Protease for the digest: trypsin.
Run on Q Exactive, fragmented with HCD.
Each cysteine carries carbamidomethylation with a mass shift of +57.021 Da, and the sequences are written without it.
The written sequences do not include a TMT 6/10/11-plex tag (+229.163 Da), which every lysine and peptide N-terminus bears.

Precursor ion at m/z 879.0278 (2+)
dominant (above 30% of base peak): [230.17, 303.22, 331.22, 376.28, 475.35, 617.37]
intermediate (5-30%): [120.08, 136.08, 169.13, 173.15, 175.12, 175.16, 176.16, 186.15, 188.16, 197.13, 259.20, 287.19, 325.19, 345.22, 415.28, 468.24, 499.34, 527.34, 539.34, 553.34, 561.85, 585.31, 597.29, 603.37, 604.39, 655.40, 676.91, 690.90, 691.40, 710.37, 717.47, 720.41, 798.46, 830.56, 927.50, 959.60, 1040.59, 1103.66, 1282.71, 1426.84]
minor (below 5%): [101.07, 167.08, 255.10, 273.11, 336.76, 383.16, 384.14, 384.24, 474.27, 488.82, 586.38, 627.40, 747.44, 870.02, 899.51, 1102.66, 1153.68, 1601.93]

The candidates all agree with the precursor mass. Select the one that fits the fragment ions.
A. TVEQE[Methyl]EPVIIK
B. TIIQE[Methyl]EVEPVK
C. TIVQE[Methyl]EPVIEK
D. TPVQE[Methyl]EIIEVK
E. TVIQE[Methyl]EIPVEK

TPVQE[Methyl]EIIEVK, candidate D.

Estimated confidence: high, 90%
Marked peaks:
101.07,immonium Q
169.13,PV-CO internal
197.13,PV internal
230.17,cleaved tag
255.10,E[Methyl]E-H2O internal
273.11,E[Methyl]E internal
303.22,a1
325.19,PVQ internal
331.22,b1
376.28,y1
468.24,PVQE[Methyl] internal
475.35,y2
499.34,a3
527.34,b3
586.38,y3-H2O
597.29,PVQE[Methyl]E internal
604.39,y3
627.40,a4
655.40,b4
710.37,PVQE[Methyl]EI internal
717.47,y4
798.46,b5
830.56,y5
870.02,p-H2O(2+)
899.51,a6
927.50,b6
959.60,y6
1040.59,b7
1102.66,y7
1103.66,y7 M+1
1153.68,b8
1282.71,b9
1426.84,y10